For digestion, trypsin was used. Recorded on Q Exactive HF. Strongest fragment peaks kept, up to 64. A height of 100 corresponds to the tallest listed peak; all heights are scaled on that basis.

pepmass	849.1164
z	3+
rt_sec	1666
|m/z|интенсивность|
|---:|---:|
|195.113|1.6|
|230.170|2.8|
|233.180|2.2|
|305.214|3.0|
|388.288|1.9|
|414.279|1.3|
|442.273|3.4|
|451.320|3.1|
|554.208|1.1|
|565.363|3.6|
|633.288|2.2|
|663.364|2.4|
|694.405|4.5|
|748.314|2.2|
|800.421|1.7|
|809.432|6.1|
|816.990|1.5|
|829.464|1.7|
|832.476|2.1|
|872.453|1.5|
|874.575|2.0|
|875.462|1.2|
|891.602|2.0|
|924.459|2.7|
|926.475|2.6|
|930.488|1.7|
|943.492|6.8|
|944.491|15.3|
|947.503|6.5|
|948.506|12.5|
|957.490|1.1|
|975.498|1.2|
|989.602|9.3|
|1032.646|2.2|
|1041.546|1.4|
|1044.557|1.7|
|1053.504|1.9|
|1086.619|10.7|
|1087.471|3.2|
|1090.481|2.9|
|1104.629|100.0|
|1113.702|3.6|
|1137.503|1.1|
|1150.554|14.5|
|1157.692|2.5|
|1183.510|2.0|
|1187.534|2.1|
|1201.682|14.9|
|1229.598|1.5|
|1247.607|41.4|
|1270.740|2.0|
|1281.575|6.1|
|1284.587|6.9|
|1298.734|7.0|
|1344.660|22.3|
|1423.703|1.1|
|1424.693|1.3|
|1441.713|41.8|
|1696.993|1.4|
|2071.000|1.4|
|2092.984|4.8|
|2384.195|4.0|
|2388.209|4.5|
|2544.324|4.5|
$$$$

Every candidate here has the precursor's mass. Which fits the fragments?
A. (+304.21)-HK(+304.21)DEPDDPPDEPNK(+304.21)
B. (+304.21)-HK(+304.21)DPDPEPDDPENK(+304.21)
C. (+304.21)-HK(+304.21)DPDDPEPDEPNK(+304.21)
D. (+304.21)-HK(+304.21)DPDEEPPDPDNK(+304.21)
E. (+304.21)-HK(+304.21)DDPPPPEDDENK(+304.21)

E - (+304.21)-HK(+304.21)DDPPPPEDDENK(+304.21).

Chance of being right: 99%
Peak assignments:
m/z 195.113: internal PP
m/z 305.214: cleaved tag
m/z 414.279: a1
m/z 442.273: b1
m/z 451.320: y1
m/z 554.208: internal PPEDD
m/z 565.363: y2
m/z 633.288: internal PPPPED
m/z 663.364: internal K(+304.21)DD
m/z 694.405: y3
m/z 809.432: y4
m/z 874.575: b2
m/z 924.459: y5
m/z 926.475: b11(2+)
m/z 989.602: b3
m/z 1053.504: y6
m/z 1086.619: b4-H2O
m/z 1104.629: b4
m/z 1150.554: y7
m/z 1201.682: b5
m/z 1229.598: y8-H2O
m/z 1247.607: y8
m/z 1270.740: a6
m/z 1298.734: b6
m/z 1344.660: y9
m/z 1423.703: y10-H2O
m/z 1424.693: y10-NH3
m/z 1441.713: y10